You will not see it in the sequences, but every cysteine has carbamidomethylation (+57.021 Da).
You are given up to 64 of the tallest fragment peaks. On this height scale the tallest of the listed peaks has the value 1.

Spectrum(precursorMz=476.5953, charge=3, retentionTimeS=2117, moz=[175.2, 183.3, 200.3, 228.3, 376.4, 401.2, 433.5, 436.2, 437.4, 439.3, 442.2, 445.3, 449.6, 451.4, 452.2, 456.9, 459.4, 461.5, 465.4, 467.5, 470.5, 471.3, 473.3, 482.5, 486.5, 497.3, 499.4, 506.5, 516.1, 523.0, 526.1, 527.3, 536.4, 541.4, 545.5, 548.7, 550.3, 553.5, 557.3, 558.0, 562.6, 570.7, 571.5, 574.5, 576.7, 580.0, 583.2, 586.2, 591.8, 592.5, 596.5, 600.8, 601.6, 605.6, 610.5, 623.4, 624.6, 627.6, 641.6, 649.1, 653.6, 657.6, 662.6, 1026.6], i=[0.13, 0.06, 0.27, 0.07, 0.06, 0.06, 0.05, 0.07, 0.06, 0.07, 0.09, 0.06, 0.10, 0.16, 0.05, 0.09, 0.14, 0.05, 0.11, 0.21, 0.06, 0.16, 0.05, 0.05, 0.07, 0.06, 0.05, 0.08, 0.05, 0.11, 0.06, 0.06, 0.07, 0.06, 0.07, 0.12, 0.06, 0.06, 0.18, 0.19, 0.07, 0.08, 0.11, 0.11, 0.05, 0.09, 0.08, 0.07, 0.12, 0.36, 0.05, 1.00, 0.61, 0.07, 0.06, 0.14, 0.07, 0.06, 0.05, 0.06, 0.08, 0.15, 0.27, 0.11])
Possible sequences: no peptide assigned

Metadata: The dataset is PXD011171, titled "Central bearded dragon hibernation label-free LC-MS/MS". Sample source (organism): Pogona vitticeps. The protease used was trypsin. Mass spectrometer: Orbitrap Fusion Lumos. Fragments were measured at unit resolution, so match them within 0.5 m/z.